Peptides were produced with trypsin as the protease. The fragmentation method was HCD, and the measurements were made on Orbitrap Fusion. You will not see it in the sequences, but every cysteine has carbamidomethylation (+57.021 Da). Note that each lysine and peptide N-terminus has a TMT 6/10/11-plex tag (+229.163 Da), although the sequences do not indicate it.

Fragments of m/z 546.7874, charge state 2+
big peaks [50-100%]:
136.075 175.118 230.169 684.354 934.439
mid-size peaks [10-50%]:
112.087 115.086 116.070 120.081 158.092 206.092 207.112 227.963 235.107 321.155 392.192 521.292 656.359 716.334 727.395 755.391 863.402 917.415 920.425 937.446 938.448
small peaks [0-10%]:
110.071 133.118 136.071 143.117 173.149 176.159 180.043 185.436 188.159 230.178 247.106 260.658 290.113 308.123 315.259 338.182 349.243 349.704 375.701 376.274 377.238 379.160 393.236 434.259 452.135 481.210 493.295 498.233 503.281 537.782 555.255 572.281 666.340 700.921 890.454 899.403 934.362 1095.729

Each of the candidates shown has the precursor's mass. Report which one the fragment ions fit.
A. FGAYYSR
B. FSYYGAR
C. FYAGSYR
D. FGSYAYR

Best fit: D

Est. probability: 99%
Fragment assignments:
y1	175.118
y2	338.182
y4	572.281
y6	716.334
b1	377.238
b2	434.259
b3	521.292
b4	684.354
b5	755.391
y1-17	158.092
y2-17	321.155
y3-17	392.192
y4-17	555.255
b3-18	503.281
b4-18	666.340
a1	349.243
a3	493.295
a4	656.359
a5	727.395
precursor-18^2	537.782
int. YA-28	207.112
int. YA	235.107
int. GSY-18	290.113
int. GSY	308.123
int. GSYA	379.160
Imm-R-17	112.087
Imm-F	120.081
Imm-Y	136.075
cleaved tag	230.169